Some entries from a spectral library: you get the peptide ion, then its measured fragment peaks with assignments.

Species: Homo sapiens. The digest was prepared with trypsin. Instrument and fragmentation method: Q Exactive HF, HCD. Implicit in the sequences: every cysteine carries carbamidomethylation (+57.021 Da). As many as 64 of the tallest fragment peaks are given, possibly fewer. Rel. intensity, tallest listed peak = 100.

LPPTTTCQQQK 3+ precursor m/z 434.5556
129.102  62 y1-H2O
130.087  100 y1-NH3
133.043  83 imm(C(cam))
147.113  51 y1
157.097  31
171.112  26
175.106  41
178.052  9
181.098  21
183.149  69 a2
195.113  10
199.108  14
203.103  27
204.134  51
210.025  26
210.949  12
211.143  61 b2
224.818  9
227.049  9
234.144  25
239.113  26
240.097  25
240.133  12
257.124  13
257.160  25 y2-H2O
258.145  50 y2-NH3
262.085  10
275.172  13 y2
278.150  25 int. PPT-H2O
282.144  12
288.164  9
289.096  26
296.162  26 int. PPT
319.122  12
319.161  22
361.187  32
368.196  11
369.176  9
379.198  49
385.221  24 y3-H2O
386.205  50 y3-NH3
397.206  14 int. PPTT
403.230  9 y3
417.158  12 int. CQQ
462.142  9
462.235  10
474.266  10
480.241  9
492.280  31 b5-H2O
497.236  26
498.257  10 int. PPTTT
505.240  26
513.279  26 y4-H2O
514.261  80 y4-NH3
531.289  38 y4
593.327  24 b6-H2O
647.258  9
648.244  9
665.272  65
674.291  27 y5-NH3
691.319  62 y5
766.310  9
792.365  9 y6
893.420  9 y7
Certainty: 99%

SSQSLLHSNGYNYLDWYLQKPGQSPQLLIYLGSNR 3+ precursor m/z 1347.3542
129.102  13
136.076  8 imm(Y)
138.055  5
159.092  17 imm(W)
175.119  5 y1
182.537  5
182.649  4
216.098  4 int. SQ
239.150  17
240.133  17
242.150  10 int. LQ
249.161  4 int. YL-CO
257.160  7 int. QK
277.155  5 int. YL
283.141  4 int. PGQ
302.114  4 int. DW
350.149  5 int. WY
372.150  6 b4-H2O
390.162  7 b4
405.213  4 int. YLQ
433.216  12 y4
465.176  5 int. DWY
467.225  3 int. PGQSP
485.236  8 b5-H2O
503.245  5 b5
546.302  9 y5
598.317  4 b6-H2O
616.330  4 b6
708.368  4
709.364  26 y6
725.392  7 a7
753.386  14 b7
821.950  7 y15++
822.445  20 y7
840.407  12 b8
886.005  8 y16++
933.423  4 b16++
935.533  12 y8
954.468  5 b9
1048.609  4 y9
1064.433  6
1174.554  7 b11
1181.138  4 y20++
1273.729  29 y11
1288.581  7 b12
1342.010  5
1342.690  4
1360.758  17 y12
1451.658  5 b13
1545.831  8 y14
1546.814  4
1564.745  7 b14
1625.860  5 y15-NH3
1626.870  5 y15-NH3 iso1
1642.891  100 y15
1645.326  6
1645.857  8
1662.731  4 b15-NH3
1679.776  13 b15
1770.957  8 y16
1771.989  6
1865.819  4 b16
1899.020  4 y17
2029.888  3
Certainty: 99%

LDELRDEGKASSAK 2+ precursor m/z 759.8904
129.102  69 y1-H2O
130.086  29 y1-NH3
147.113  53 y1
159.076  11 int. AS
200.139  10 y2-H2O
201.123  19 a2
218.150  51 y2
228.098  14
229.119  30 b2
245.077  9 int. DE
262.085  18
264.084  12
270.144  16
299.135  9
305.182  55 y3
358.161  26 b3
374.204  9 y4-H2O
392.214  65 y4
463.251  48 y5
514.265  9 int. DELR
528.770  9 b9++
555.284  28 b10-H2O++
564.291  21 b10++
572.302  9
581.315  47 y11++
598.799  8 b11-H2O++
607.800  12 b11++
627.349  18 b5
636.833  18 y12-H2O++
637.326  19 y12-NH3++
645.836  100 y12++
648.368  21 y7
651.318  10 b12++
672.842  18
677.837  10 b13-H2O++
686.838  15 b13++
695.844  37
703.350  9 y13++
741.886  13
742.378  53 b6
750.886  79 prec-H2O++
777.411  24 y8
828.419  14
843.422  8 a7
871.417  48 b7
892.436  17 y9
928.437  36 b8
945.465  76
1031.505  8 y10-NH3
1056.532  73 b9
1083.420  10
1084.415  12
1099.579  26 a10
1109.556  18 b10-H2O
1127.572  43 b10
1144.586  14 y11-NH3
1184.496  10
1196.596  18 b11-H2O
1214.608  22 b11
1283.624  15 b12-H2O
1301.635  21 b12
1344.679  19 a13
1372.674  22 b13
1390.684  19
Certainty: 99%

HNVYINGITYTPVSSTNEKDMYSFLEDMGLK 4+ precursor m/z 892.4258
120.081  7 imm(F)
129.102  13 y1-H2O
130.086  6 y1-NH3
136.076  100 imm(Y)
143.118  6
147.113  13 y1
169.134  34 int. PV-CO
192.102  7
197.128  17 int. PV
237.123  38 int. TY-CO
240.134  10
252.109  29 b2
254.150  12
260.196  9 y2
265.118  31 int. TY
284.160  14 int. PVS
317.218  24 y3
333.167  15 b3-H2O
351.176  30 b3
366.165  15 int. TYT
371.188  7 b6++
399.698  19 b7++
433.730  9
448.260  44 y4
486.247  6 a4
488.753  11
497.758  14 b9-H2O++
506.763  19 b9++
514.240  38 b4
563.285  23 y5
599.329  8 a5
627.324  42 b5
692.327  25 y6
715.321  7
741.366  19 b6
762.320  6
780.374  7 b7-H2O
781.361  10 b7-NH3
798.388  85 b7
805.411  24 y7
883.484  11
894.454  10 b8-NH3
911.472  39 b8
952.483  19 y8
958.452  9
994.509  47 b9-H2O
1012.520  25 b9
1039.512  36 y9
1047.971  17 y18++
1048.471  24 y18++ iso1
1089.488  6
1097.991  6
1137.525  6 y20-NH3++
1146.041  50 y20++
1175.569  8
1196.555  11 y21++
1202.575  20 y10
1258.620  7 b11-H2O
1276.625  8 b11
1329.108  8
1333.612  14 y11
1448.644  20 y12
1576.734  10 y13
1577.756  7
Certainty: 99%

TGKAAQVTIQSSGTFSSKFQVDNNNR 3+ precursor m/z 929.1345
120.081  9 imm(F)
129.102  100
136.076  4
138.055  8
155.118  7
168.066  4
175.119  16 y1
176.103  4
186.124  26 int. GK
187.144  8
200.104  7 int. AQ
204.087  10
216.135  5 int. SK
228.135  4 int. QV
242.150  5 int. IQ
271.140  11 int. AAQ
274.092  4
287.171  25 b3
293.111  4
311.171  4
340.198  31 b4-H2O
358.208  54 b4
370.207  5 b8-H2O++
382.208  4
403.205  4 y3
429.245  31 b5
453.247  8
517.247  65 y4
540.283  9 b6-NH3
557.304  20 b6
567.786  4 y9++
632.270  29 y5
656.371  27 b7
731.345  31 y6
757.419  4 b8
842.374  5 y7-NH3
851.417  4
852.494  4 b9-H2O
859.400  43 y7
870.501  10 b9
894.425  8 y16++
949.938  11 y17-NH3++
958.448  9 y17++
1006.469  80 y8
1014.986  4 y18++
1015.498  10
1057.005  7 y19-NH3++
1065.518  28 y19++
1115.060  17 y20++
1134.560  15 y9
1170.566  9 y21-NH3++
1179.081  4 y21++
1214.596  9 y22++
1221.606  23 y10
1250.114  5 y23++
1251.121  8
1308.626  35 y11
1455.684  17 y12
1613.756  15 y14
1700.798  8 y15
1787.839  17 y16
1788.820  13
1915.920  4
1916.892  8
Certainty: 99%

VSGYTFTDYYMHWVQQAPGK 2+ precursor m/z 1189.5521
120.081  8 imm(F)
129.102  13 y1-H2O
130.087  7 y1-NH3
136.076  21 imm(Y)
138.055  14
147.113  14 y1
155.082  4 int. PG
168.066  7
169.097  3 b2-H2O
173.092  5
186.124  4 y2-H2O
187.108  6 b2
193.097  6
204.087  7
204.135  26 y2
221.128  4 int. TF-CO
226.119  17 b3-H2O
244.130  5 b3
249.123  3 int. TF
274.092  4
280.129  4
283.177  8 y3-H2O
301.187  100 y3
304.129  4 int. GYT-H2O
308.123  3 int. SGY
322.139  4 int. GYT
328.163  4 int. QQA
372.224  22 y4
379.198  13
389.185  5 b4-H2O
391.160  11
409.173  6 int. SGYT
483.255  4 y5-NH3
490.230  4 b5-H2O
500.286  5 y5
538.227  5
611.317  8 y6-NH3
628.348  8 y6
727.412  8 y7
750.374  6
811.306  3
853.372  3 b8-H2O
881.404  6
913.494  12 y8
914.485  4
929.476  4
1044.465  4
1050.547  13 y9
1136.491  4
1181.585  8 y10
1322.556  3
1344.640  7 y11
1423.611  6
1424.594  3
1465.605  9 b12
1507.696  5 y12
1622.755  6 y13
1623.715  6
1624.682  4
1651.693  6 b13
1652.721  5
1723.784  5 y14
1750.750  4 b14
2077.897  4 b17
Certainty: 99%